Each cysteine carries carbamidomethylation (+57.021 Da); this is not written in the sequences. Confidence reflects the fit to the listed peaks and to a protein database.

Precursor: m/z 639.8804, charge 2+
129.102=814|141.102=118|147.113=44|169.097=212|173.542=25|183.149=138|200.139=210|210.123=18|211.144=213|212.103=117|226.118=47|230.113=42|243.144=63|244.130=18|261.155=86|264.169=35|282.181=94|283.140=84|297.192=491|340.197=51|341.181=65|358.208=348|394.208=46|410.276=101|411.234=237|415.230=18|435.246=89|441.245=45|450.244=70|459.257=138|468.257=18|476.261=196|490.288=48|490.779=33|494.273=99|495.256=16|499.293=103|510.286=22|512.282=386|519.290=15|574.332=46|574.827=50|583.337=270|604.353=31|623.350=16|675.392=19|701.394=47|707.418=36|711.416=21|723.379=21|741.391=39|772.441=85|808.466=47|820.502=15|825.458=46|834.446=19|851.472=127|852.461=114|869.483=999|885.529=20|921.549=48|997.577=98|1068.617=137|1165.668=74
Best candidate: IPAKPANKTPNK
P(correct): 99%
Alternative assignments: none in contention
Modified residues: none | Molecular formula: C57H99N17O16 | Error: +0.5 ppm | Bonds covered: 9 of 11 | Observed mass: 1277.746 Da | Order not shown by the fragments: P5-A6, N7-K8
Fragment annotation:
mz,ion
147.113,y1
261.155,y2
358.208,y3
459.257,y4
701.394,y6
869.483,y8
435.246,y8 2+
997.577,y9
499.293,y9 2+
1068.617,y10
1165.668,y11
583.337,y11 2+
211.144,b2
282.181,b3
410.276,b4
820.502,b8
921.549,b9
129.102,y1-H2O
243.144,y2-H2O
244.130,y2-NH3
340.197,y3-H2O
341.181,y3-NH3
441.245,y4-H2O
851.472,y8-H2O
852.461,y8-NH3
490.288,y9-H2O 2+
490.779,y9-NH3 2+
574.332,y11-H2O 2+
574.827,y11-NH3 2+
264.169,b3-H2O
183.149,a2
141.102,int. PA-CO
169.097,int. PA
200.139,int. AK
212.103,int. PN
283.140,int. PAN
297.192,int. PAK
411.234,int. KPAN
415.230,int. ANKT
512.282,int. PANKT

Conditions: The proteins were cleaved with trypsin. Measurements were performed with Orbitrap Fusion as the instrument.